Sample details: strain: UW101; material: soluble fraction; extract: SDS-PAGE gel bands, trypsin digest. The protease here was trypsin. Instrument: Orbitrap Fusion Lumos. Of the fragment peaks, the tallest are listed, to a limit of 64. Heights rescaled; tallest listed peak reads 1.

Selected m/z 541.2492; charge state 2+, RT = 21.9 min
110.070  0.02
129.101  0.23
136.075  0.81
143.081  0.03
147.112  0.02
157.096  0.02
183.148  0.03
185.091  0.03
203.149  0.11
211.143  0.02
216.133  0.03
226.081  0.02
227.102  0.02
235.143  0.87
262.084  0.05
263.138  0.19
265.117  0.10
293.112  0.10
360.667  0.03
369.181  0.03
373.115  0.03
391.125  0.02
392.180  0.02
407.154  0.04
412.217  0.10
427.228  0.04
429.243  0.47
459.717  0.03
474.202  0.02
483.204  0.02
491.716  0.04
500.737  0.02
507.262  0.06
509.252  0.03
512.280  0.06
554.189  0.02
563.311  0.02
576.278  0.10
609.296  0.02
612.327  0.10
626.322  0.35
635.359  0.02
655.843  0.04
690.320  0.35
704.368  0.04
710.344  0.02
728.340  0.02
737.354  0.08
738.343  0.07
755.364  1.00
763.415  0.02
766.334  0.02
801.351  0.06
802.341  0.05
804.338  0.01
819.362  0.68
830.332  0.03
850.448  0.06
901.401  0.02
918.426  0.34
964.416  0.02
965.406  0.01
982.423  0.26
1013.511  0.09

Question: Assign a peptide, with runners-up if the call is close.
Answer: VYENM(+15.99)PER(+28.03)
Reliability: 0.90

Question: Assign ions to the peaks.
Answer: 136.08: imm Y | 203.15: y1 | 227.10: internal PE | 235.14: a2 | 262.08: internal NM(+15.99) | 263.14: b2 | 265.12: internal YE-CO | 293.11: internal YE | 373.12: internal ENM(+15.99)-H2O | 391.13: internal ENM(+15.99) | 392.18: b3 | 407.15: internal YEN | 412.22: y3-NH3 | 429.24: y3 | 459.72: y7-CH4SO^2 | 483.20: y7-NH3^2 | 491.72: y7^2 | 509.25: precursor-CH4SO^2 | 512.28: y4-CH4SO | 554.19: internal YENM(+15.99) | 576.28: y4 | 626.32: y5-CH4SO | 690.32: y5 | 755.36: y6-CH4SO | 801.35: y6-H2O | 802.34: y6-NH3 | 819.36: y6 | 918.43: y7-CH4SO | 964.42: y7-H2O | 965.41: y7-NH3 | 982.42: y7

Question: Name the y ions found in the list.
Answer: y1, y3, y4, y5, y6 and y7.

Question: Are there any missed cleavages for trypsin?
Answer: Missed sites: 0.

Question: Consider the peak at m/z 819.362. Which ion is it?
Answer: Peak m/z 819.362 -> y6: the last 6 residues (ENMPER), charge 1+.